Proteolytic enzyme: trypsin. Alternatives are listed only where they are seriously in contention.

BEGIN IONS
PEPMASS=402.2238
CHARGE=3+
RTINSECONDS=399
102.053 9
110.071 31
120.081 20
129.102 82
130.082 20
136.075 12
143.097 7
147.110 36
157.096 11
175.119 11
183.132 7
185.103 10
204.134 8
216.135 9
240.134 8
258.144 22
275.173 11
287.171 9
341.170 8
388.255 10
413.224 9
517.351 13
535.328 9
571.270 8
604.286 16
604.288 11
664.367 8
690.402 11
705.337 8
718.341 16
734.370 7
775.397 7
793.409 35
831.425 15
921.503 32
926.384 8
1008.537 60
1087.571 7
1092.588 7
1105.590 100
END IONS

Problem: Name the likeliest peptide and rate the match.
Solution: VPSKEEFIQK
Confidence in the match: very high, 99%

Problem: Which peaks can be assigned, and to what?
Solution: 120.081 is immonium F, 129.102 is y1-H2O, 216.135 is int SK, 258.144 is y2-NH3, 275.173 is y2, 388.255 is y3, 535.328 is y4, 571.270 is int PSKEE, 664.367 is y5, 718.341 is int PSKEEF, 775.397 is y6-H2O, 793.409 is y6, 921.503 is y7, 1008.537 is y8, 1087.571 is y9-H2O, 1105.590 is y9